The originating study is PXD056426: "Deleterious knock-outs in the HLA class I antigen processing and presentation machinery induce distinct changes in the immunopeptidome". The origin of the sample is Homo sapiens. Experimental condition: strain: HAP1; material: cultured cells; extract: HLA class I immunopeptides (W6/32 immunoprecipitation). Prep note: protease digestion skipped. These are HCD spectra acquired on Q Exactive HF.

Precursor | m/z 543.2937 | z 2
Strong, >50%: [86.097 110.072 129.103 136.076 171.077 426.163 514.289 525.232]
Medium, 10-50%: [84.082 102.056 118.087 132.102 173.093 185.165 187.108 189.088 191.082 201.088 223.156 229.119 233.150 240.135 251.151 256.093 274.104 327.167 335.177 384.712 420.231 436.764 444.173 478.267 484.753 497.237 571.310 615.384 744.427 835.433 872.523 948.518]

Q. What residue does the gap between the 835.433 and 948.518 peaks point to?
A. Between the peaks lies a gap of 113.085, matching leucine or isoleucine (L/I), for which the residue mass is 113.084.

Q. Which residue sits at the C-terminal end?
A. That is valine (V).

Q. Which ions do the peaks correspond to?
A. 110.072 = immonium H, 86.097 = immonium L/I, 835.433 = y7, 484.753 = b8++, 223.156 = a2, 251.151 = b2, 948.518 = y8, 229.119 = y2-H2O, 420.231 = b7++, 335.177 = b5++, 102.056 = immonium E, 384.712 = b6++, 118.087 = y1

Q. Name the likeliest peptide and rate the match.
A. {"HLFRDVAEV": "high"}

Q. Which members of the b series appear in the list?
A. b2, b5, b6, b7 and b8.

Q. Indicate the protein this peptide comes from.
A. Adenine DNA glycosylase (MUTYH, Q9UIF7), residues 82 to 90.

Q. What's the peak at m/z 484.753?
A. It is b8++ at m/z 484.753: the first 8 residues (HLFRDVAE), charge 2+.

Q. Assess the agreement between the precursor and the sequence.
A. Expected m/z 543.2905; deviation +5.8 ppm.